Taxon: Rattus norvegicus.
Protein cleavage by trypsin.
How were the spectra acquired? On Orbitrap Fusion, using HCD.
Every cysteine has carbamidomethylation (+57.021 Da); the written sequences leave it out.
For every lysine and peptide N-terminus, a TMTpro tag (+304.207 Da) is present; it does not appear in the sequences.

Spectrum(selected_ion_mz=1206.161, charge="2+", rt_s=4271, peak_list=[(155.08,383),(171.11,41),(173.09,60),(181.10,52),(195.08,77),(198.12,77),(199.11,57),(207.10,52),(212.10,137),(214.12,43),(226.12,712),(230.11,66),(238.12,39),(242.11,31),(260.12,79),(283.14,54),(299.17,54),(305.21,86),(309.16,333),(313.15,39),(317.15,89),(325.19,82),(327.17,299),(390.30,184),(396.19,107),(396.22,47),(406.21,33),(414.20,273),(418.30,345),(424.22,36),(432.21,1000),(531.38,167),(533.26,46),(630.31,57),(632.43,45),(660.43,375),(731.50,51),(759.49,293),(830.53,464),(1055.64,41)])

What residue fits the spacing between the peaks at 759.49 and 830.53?
A gap of 71.04 fits alanine (A), residue mass 71.04.

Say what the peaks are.
207.10: y_2; 432.21: y_5; 533.26: y_6; 630.31: y_7; 418.30: b_1; 531.38: b_2; 660.43: b_3; 759.49: b_4; 830.53: b_5; 1055.64: b_7; 260.12: y_3-H2O; 317.15: y_4-H2O; 414.20: y_5-H2O; 390.30: a_1; 632.43: a_3; 731.50: a_4; 155.08: internal PG; 171.11: internal VA; 173.09: internal AT; 181.10: internal PT-H2O; 198.12: internal PQ-CO; 199.11: internal PT; 212.10: internal NP; 214.12: internal NV; 226.12: internal PQ; 230.11: internal TQ; 299.17: internal QVA; 313.15: internal NPT; 325.19: internal PQV; 327.17: internal TPGA; 396.22: internal VAPQ; 424.22: internal PTPGA; 305.21: whole tag

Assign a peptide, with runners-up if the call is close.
{"IIEVAPQVATQNVNPTPGATS": 0.99}

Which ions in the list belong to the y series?
y2, y5, y6 and y7.

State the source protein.
Selenide, water dikinase 1 (Sephs1, A6JLZ9), residues 372 to 392.

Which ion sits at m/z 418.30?
Assignment for m/z 418.30: b_1, i.e. the first residue (I), charge 1+.

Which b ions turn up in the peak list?
b1, b2, b3, b4, b5 and b7.